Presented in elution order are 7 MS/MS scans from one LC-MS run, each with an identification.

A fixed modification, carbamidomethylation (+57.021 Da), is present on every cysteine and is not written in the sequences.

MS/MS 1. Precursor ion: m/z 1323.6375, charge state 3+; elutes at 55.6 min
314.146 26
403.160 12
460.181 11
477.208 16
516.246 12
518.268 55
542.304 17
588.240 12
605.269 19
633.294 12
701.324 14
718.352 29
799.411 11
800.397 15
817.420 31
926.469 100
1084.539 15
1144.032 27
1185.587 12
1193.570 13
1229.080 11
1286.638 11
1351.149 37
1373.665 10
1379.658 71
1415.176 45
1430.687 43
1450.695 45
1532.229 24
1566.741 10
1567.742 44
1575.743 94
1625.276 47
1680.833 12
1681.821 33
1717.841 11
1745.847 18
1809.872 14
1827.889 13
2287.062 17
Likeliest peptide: GQQYGALVSYAAGPFAVGAAYDEIHGSTTGTPPVDASGQR picked at isotope +2 (almost certain, 99%)
Molecular formula: C174H260N48O59
Species: Cupriavidus necator
Fragment annotation: y9 = 926.469, y32 2+ = 1575.743, y28 2+ = 1379.658, y5 = 518.268, y33 2+ = 1625.276, y29 2+ = 1415.176, y30 2+ = 1450.695, y16 = 1567.742, y15 = 1430.687, y27 2+ = 1351.149, y34 2+ = 1681.821, b8 = 817.420, b7 = 718.352, y23 2+ = 1144.032, b3 = 314.146, y31 2+ = 1532.229, b6 = 605.269, y36 2+ = 1745.847, b23 = 2287.062, b4 = 477.208, y11 = 1084.539, b8-NH3 = 800.397, y18 = 1809.872, b7-NH3 = 701.324, y24 2+ = 1193.570, b17 = 1680.833, y12 = 1185.587, y6 = 633.294, b6-NH3 = 588.240, b8-H2O = 799.411, y13 = 1286.638, b4-NH3 = 460.181, y25 2+ = 1229.080, y32-H2O 2+ = 1566.741, y14 = 1373.665

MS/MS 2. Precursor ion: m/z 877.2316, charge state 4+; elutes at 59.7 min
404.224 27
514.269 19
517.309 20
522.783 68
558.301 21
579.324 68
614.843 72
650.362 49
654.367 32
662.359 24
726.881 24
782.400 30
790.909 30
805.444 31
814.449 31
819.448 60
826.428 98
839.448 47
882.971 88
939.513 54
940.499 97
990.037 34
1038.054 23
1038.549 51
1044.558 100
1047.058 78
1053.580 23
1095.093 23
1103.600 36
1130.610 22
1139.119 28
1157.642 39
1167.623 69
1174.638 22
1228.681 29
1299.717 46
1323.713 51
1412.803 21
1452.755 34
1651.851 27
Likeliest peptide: LLNVHGNAPGALAALNTLLAQEGVNITGQHLQTR picked at isotope +1 (almost certain, 99%)
Molecular formula: C152H254N48O47
Species: Cupriavidus necator
Fragment annotation: b11 = 1044.558, y15 2+ = 826.428, y8 = 940.499, y16 2+ = 882.971, y19 2+ = 1047.058, b13 2+ = 614.843, y10 = 1167.623, b11 2+ = 522.783, b12 2+ = 579.324, b8 = 819.448, y17 2+ = 939.513, y19-NH3 2+ = 1038.549, y12 = 1323.713, b14 2+ = 650.362, y7 = 839.448, b14 = 1299.717, b12 = 1157.642, y20 2+ = 1103.600, y18 2+ = 990.037, y13 = 1452.755, y5 = 654.367, b17 2+ = 814.449, b17-H2O 2+ = 805.444, y14-NH3 2+ = 782.400, y14 2+ = 790.909, b13 = 1228.681, y21 2+ = 1139.119, y3 = 404.224, y15 = 1651.851, y12 2+ = 662.359, y13 2+ = 726.881, y9 = 1053.580, y20-NH3 2+ = 1095.093, y19-H2O 2+ = 1038.054, y22 2+ = 1174.638, y21-NH3 2+ = 1130.610, b15 = 1412.803, y4 = 517.309, b11-NH3 2+ = 514.269

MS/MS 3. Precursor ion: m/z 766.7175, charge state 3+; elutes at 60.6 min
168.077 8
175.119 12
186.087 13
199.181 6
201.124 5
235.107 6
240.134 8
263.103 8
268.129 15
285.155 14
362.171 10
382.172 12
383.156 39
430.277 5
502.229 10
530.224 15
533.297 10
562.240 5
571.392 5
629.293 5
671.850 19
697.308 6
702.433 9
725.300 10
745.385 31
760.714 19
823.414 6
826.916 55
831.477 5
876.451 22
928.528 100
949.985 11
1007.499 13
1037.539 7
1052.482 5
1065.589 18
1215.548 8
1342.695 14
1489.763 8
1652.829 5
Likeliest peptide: QGVDFVYFGGYHPEMGLLLR (almost certain, 99%)
Molecular formula: C108H156N26O28S
Species: Cupriavidus necator
Fragment annotation: y8 = 928.528, y14 2+ = 826.916, b4-NH3 = 383.156, y13 2+ = 745.385, y15 2+ = 876.451, prec-H2O 3+ = 760.714, y12 2+ = 671.850, y9 = 1065.589, b3-NH3 = 268.129, b5-NH3 = 530.224, y12 = 1342.695, b3 = 285.155, b2 = 186.087, y17 2+ = 1007.499, y1 = 175.119, b4-H2O = 382.172, y16 2+ = 949.985, int VDF = 362.171, y9 2+ = 533.297, y6 = 702.433, y13 = 1489.763, int DF = 263.103, b11-H2O = 1215.548, b2-H2O = 168.077, int DF-CO = 235.107, y7 = 831.477, b6-NH3 = 629.293, b10-H2O = 1052.482, y14 = 1652.829, y5 = 571.392

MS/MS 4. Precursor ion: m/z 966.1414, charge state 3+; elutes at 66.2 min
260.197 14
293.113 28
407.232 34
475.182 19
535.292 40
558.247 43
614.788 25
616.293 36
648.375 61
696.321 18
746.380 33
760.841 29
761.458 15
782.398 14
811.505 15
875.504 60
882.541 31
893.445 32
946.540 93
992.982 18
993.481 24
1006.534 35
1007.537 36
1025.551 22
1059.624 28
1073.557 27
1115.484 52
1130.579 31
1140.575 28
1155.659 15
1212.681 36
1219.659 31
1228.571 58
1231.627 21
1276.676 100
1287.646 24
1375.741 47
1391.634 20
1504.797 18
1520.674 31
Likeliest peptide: TAAKDEPTADDLYEVGCIANILQM(ox)LK picked at isotope +1 (almost certain, 99%)
Molecular formula: C124H203N31O44S2
Species: Cupriavidus necator
Fragment annotation: y11 = 1276.676, y8 = 946.540, y5 = 648.375, y7 = 875.504, b12 = 1228.571, b11 = 1115.484, y12 = 1375.741, b11 2+ = 558.247, y4 = 535.292, b6 = 616.293, y11-CH4SO = 1212.681, y3 = 407.232, y8-CH4SO = 882.541, y10 = 1219.659, b14 = 1520.674, b14 2+ = 760.841, y9 = 1059.624, int YE = 293.113, y20 2+ = 1140.575, b12 2+ = 614.788, b13 = 1391.634, b13 2+ = 696.321, y13 = 1504.797, y7-CH4SO = 811.505, y10-CH4SO = 1155.659, y6 = 761.458, y2 = 260.197

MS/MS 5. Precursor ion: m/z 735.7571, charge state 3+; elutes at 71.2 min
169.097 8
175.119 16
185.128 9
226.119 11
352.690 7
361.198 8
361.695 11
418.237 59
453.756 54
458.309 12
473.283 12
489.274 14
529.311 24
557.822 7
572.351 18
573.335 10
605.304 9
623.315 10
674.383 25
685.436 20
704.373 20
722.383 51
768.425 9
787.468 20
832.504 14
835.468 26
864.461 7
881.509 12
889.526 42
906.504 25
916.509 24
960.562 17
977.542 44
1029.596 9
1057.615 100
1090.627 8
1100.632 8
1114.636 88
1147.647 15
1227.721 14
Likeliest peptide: HLVDASVLAALGPAGFLVNIAR picked at isotope +1 (almost certain, 99%)
Molecular formula: C101H166N28O27
Species: Cupriavidus necator
Fragment annotation: y10 = 1057.615, y11 = 1114.636, b8 2+ = 418.237, b9 2+ = 453.756, b7 = 722.383, b10 = 977.542, y8 = 889.526, b8 = 835.468, b9 = 906.504, y10 2+ = 529.311, y6 = 685.436, b7-H2O = 704.373, y5 = 572.351, y9 = 960.562, y1 = 175.119, b12 = 1147.647, y7 = 832.504, b10 2+ = 489.274, y12 = 1227.721, y4 = 473.283, int GPA = 226.119, b7 2+ = 361.695, b6 = 623.315, int LA = 185.128, b6-H2O = 605.304, b11 = 1090.627, int PA = 169.097, b7-H2O 2+ = 352.690, y11 2+ = 557.822

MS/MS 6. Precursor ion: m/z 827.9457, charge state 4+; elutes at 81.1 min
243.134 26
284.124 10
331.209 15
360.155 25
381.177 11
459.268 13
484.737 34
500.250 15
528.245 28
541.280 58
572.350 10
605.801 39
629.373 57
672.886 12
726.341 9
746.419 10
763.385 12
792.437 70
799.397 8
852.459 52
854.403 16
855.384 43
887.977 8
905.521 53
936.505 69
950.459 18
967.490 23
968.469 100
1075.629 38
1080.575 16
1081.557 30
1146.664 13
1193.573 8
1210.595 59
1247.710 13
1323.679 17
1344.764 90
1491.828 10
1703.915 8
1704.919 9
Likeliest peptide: NPQATVDELIELIPAPDFPTAGIIYGIQGVR picked at isotope +1 (almost certain, 98%)
Molecular formula: C151H239N37O46
Species: Cupriavidus necator
Fragment annotation: b9 = 968.469, y13 = 1344.764, y7 = 792.437, y18 2+ = 936.505, b11 = 1210.595, y6 = 629.373, y8 = 905.521, y16 2+ = 852.459, b8 = 855.384, y10 = 1075.629, b10 = 1081.557, int PAPDF = 528.245, int EL = 243.134, int PDF = 360.155, b9-H2O = 950.459, b12 = 1323.679, y3 = 331.209, y11 = 1146.664, y12 = 1247.710, y4 = 459.268, y13 2+ = 672.886, int PAPD = 381.177, y14 2+ = 746.419, y14 = 1491.828, y5 = 572.350, int APD = 284.124, y16 isotope = 1704.919, b7 = 726.341, b11-NH3 = 1193.573, y16 = 1703.915, y17 2+ = 887.977

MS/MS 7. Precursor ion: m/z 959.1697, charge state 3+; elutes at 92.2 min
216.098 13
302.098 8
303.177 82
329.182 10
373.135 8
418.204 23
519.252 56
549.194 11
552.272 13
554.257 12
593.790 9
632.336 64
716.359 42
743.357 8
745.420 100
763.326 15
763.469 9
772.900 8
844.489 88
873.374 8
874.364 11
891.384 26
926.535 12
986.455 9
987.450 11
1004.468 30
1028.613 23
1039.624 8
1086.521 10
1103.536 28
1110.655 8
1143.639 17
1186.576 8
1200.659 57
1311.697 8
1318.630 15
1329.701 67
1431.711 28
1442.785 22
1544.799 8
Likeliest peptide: FGDNDTLGALVTNLIEGDALVILTDQR picked at isotope +2 (almost certain, 99%)
Molecular formula: C125H205N33O44
Species: Cupriavidus necator
Fragment annotation: y6 = 745.420, y7 = 844.489, y2 = 303.177, y12 = 1329.701, y5 = 632.336, y11 = 1200.659, y4 = 519.252, b10 = 1004.468, b11 = 1103.536, b14 = 1431.711, b9 = 891.384, y3 = 418.204, y9 = 1028.613, y13 = 1442.785, y10 = 1143.639, b13 = 1318.630, b7 = 763.326, int TN = 216.098, b9-NH3 = 874.364, b10-NH3 = 987.450, b5 = 549.194, int TNL = 329.182, b10-H2O = 986.455, int EGDA = 373.135, b9-H2O = 873.374, b15 = 1544.799, int EGD = 302.098, b12-H2O = 1186.576, y12-H2O = 1311.697

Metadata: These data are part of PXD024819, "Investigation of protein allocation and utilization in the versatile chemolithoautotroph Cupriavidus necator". Sample origin: Cupriavidus necator H16. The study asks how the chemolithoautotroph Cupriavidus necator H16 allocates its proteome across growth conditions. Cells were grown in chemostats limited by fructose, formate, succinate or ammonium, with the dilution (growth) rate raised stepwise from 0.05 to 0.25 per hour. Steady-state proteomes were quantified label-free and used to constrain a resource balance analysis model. Sample conditions: strain: H16 (DSM 428); genome: GCA_000009285.2; material: whole cells; setting: chemostat steady state; medium: minimal medium, ammonium limitation (fructose carbon source); dilution rate: 0.20 per hour. Digestion was done with trypsin. The peptide ions were fragmented by HCD; the mass spectrometer was Q Exactive HF.